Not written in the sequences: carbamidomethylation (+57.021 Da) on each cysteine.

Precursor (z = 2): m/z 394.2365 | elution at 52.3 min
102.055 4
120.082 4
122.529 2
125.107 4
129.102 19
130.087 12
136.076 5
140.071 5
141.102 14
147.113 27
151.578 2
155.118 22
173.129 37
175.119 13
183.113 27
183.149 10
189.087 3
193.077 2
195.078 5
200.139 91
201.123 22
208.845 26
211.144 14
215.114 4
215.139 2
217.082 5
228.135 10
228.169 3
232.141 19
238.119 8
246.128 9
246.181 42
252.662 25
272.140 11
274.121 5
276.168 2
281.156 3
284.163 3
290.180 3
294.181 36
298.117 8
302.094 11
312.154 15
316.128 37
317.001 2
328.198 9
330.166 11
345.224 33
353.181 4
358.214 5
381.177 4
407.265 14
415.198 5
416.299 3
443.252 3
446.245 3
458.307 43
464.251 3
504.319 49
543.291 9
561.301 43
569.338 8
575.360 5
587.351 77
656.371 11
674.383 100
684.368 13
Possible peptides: {"LSEILGR": "confident"}
Formula: C34H62N10O11 | Monoisotopic mass: 786.4600 Da | Precursor mass error: -1.9 ppm | Intensity explained: 44% | Backbone bonds with an ion: 6 of 6 | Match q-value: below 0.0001 | From protein: YggT family protein (BSQ49_07455, A0A3S6QPR7) | Location: 34-40 | Taxon: Liquorilactobacillus hordei | Residues whose order the peaks leave open: none
Peak annotations:
m/z 175.119: y1 +R
m/z 232.141: y2 +G
m/z 345.224: y3 +L
m/z 458.307: y4 +I
m/z 587.351: y5 +E
m/z 294.181: y5(2+)
m/z 674.383: y6 +S
m/z 201.123: b2 +LS
m/z 330.166: b3 +E
m/z 443.252: b4 +I
m/z 215.114: y2-NH3
m/z 328.198: y3-NH3
m/z 569.338: y5-H2O
m/z 656.371: y6-H2O
m/z 183.113: b2-H2O
m/z 312.154: b3-H2O
m/z 173.129: a2
m/z 189.087: int SE-CO
m/z 217.082: int SE
m/z 102.055: imm. E

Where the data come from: Recorded for this sample: organism: Liquorilactobacillus hordei; strain: TMW 1.1822; material: whole culture cells; treatment: none (single culture); time: 10 hour; medium: water kefir medium. Cleaved with trypsin. Peptides were fragmented with HCD and the spectra were recorded on Q Exactive HF.